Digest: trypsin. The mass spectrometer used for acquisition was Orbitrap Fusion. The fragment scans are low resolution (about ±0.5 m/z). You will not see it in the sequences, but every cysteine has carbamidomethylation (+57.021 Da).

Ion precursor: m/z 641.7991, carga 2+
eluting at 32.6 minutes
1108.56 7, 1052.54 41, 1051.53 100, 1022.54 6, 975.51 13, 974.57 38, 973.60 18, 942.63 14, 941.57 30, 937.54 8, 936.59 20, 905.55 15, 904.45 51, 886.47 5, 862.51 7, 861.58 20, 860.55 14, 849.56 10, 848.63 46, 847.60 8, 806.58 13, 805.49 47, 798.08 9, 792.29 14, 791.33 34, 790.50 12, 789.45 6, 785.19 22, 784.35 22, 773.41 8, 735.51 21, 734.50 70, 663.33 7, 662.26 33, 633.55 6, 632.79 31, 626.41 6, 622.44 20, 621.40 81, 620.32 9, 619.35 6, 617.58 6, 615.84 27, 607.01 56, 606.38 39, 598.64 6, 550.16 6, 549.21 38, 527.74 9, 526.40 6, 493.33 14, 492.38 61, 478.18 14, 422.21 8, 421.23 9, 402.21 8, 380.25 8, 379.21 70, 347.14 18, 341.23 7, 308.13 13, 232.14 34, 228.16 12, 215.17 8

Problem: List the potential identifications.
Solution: ACDMALEIFGR
Match confidence: 0.99

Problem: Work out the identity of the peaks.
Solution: 215.17 (y2-NH3) | 232.14 (y2 or b2) | 347.14 (b3) | 379.21 (y3) | 380.25 (y3 isotope) | 478.18 (b4) | 492.38 (y4) | 493.33 (y4 isotope) | 526.40 (y9^2) | 549.21 (b5) | 550.16 (b5 isotope) | 606.38 (y10^2) | 621.40 (y5) | 622.44 (y5 isotope) | 632.79 (precursor-H2O^2) | 662.26 (b6) | 663.33 (b6 isotope) | 734.50 (y6) | 735.51 (y6 isotope) | 773.41 (b7-H2O) | 791.33 (b7) | 792.29 (b7 isotope) | 805.49 (y7) | 806.58 (y7 isotope) | 886.47 (b8-H2O) | 904.45 (b8) | 905.55 (b8 isotope) | 936.59 (y8) | 937.54 (y8 isotope) | 1051.53 (y9) | 1052.54 (y9 isotope) | 1108.56 (b10)

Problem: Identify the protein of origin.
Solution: YhaN AAA domain-containing protein (B2M23_11885, A0AAC9W300), residues 651 to 661 (shared; other genes: 1).

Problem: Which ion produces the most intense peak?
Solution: Assignment for m/z 1051.53: y9, i.e. the last 9 residues (DMALEIFGR), charge 1+.

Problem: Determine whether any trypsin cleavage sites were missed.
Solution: No, none.

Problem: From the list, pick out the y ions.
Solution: y3, y4, y5, y6, y7, y8, y9 and y10.